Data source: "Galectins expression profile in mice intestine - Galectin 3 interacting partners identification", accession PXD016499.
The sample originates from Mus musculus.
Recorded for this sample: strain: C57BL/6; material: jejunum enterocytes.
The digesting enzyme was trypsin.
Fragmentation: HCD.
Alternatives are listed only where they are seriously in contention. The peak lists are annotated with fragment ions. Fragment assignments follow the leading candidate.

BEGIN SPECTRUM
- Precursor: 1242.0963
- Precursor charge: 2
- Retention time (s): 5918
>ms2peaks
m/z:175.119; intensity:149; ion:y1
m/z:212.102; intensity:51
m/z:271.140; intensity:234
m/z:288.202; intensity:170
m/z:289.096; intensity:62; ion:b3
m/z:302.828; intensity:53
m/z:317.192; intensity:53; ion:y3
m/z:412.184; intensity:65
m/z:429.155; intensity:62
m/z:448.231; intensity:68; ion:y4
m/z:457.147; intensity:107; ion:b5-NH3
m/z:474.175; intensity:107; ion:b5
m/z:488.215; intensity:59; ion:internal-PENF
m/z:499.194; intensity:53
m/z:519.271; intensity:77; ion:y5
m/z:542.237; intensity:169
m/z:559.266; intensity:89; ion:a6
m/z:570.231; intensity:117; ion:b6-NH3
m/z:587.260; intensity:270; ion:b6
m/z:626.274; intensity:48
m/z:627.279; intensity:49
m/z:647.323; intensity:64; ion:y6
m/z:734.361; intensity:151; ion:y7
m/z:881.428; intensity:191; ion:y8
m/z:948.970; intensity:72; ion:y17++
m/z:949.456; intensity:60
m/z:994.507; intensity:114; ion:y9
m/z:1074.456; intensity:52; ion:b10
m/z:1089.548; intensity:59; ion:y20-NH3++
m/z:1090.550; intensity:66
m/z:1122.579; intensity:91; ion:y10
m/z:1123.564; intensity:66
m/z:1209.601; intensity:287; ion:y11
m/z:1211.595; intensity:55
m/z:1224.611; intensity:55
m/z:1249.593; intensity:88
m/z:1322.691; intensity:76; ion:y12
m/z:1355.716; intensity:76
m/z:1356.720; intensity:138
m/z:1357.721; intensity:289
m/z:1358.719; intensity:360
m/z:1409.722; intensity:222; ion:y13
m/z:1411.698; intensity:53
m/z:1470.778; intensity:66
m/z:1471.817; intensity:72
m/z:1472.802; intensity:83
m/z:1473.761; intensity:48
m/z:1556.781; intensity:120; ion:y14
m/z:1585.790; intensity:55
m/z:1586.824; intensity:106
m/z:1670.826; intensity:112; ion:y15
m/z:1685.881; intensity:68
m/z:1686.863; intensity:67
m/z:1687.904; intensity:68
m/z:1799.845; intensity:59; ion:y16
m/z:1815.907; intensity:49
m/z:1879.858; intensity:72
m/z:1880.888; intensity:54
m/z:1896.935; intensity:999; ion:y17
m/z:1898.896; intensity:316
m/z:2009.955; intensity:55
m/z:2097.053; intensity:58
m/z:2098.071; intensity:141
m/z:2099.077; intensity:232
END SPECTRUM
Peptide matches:
1. AC[Carbamidomethyl]GANLPENFSISQIFSQAMAAR - firm, 99%
Chemical formula: C106H167N31O34S2
Calculated mass: 2482.1733 Da
Mass error: +1.9 ppm
Explained intensity: 50%
Backbone bonds with an ion: 18 of 22
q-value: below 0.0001
Protein match: Bifunctional epoxide hydrolase 2 (Ephx2, P34914)
Measured neutral mass: 2482.178 Da
Order taken from the database: A1-G3, A4-N5